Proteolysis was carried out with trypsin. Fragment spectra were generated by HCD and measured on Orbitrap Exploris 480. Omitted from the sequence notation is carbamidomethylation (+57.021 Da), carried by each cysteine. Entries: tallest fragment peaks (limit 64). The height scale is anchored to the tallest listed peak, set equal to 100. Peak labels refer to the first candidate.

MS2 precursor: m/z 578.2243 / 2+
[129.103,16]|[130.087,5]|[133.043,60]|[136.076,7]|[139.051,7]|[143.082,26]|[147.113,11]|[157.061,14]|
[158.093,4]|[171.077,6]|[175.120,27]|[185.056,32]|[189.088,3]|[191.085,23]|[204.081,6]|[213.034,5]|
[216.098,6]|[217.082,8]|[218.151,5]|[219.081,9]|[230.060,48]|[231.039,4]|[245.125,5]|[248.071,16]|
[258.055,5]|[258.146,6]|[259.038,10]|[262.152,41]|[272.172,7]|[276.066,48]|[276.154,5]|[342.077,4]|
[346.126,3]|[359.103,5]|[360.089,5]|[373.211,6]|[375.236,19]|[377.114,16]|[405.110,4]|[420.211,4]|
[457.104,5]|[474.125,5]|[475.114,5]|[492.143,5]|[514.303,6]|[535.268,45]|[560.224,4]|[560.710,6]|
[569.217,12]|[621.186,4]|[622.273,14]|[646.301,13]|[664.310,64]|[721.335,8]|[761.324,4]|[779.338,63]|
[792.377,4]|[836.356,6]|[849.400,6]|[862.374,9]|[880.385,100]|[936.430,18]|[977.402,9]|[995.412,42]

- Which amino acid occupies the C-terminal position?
  R, arginine.

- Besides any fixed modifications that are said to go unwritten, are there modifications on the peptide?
  None.

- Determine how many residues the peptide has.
  9 residues long.

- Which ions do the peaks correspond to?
  175.12 is y(1) +R, 262.15 is y(2) +S, 375.24 is y(3) +I, 535.27 is y(4) +C, 664.31 is y(5) +E, 779.34 is y(6) +D, 880.39 is y(7) +T, 995.41 is y(8) +D, 276.07 is b(2) +CD, 377.11 is b(3) +T, 492.14 is b(4) +D, 621.19 is b(5) +E, 158.09 is y(1)-NH3, 245.13 is y(2)-NH3, 646.30 is y(5)-H2O, 761.32 is y(6)-H2O, 862.37 is y(7)-H2O, 977.40 is y(8)-H2O, 258.06 is b(2)-H2O, 359.10 is b(3)-H2O, 133.04 is a(1), 248.07 is a(2), 569.22 is precursor-H2O++, 189.09 is int DT-CO, 217.08 is int DT, 346.13 is int TDE, 405.11 is int DEC

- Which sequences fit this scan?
  CDTDECISR (0.99)
Apparently also in the isolation window: SMSGAVSDSDAK [z=2] - 147.11 is y(1), 218.15 is y(2), 219.08 is b(2), 420.21 is y(4), 622.27 is y(6), 721.34 is y(7), 792.38 is y(8), 849.40 is y(9), 936.43 is y(10)